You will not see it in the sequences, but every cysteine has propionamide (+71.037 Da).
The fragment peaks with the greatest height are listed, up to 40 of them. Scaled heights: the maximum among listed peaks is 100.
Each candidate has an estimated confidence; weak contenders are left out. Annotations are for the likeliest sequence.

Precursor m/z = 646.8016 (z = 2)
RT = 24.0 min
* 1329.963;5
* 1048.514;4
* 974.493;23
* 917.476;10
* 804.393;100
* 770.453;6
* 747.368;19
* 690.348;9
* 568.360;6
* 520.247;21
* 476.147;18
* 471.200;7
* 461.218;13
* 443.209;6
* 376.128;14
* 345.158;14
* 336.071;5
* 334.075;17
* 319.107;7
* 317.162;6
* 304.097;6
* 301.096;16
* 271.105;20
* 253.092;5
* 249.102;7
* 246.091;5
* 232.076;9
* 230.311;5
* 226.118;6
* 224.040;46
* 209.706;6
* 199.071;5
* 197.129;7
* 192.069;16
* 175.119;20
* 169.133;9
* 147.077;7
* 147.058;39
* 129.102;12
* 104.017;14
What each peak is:
175.12	y1
520.25	y6
690.35	y8
747.37	y9
804.39	y10
917.48	y11
974.49	y12
319.11	b3
376.13	b4
301.10	b3-18
471.20	b5-18
232.08	internal CG
345.16	internal CGI
Rank 1: GSCGIGGGIGGGSSR [high, 99%]
Mods: only the fixed ones | Formula: C49H85N19O20S | Calculated monoisotopic mass: 1291.5939 Da | Error: -4.1 ppm | Intensity explained: 47% | Bond coverage: 7 of 14 | Neutral mass: 1291.589 Da | Order not fixed by the main ion series: G1-C3, G8-I9, G10-S14

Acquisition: Organism(s): Mus musculus. Sample conditions: strain: NIH-3T3; material: fibroblast cells; treatment: retroviral transduction of ARHGAP36-LAP; time: 24 hours after transduction; medium: DMEM with 10% calf serum; extract: LAP tandem affinity purification (anti-GFP and S-protein beads), on-bead digest. The digest was prepared with trypsin.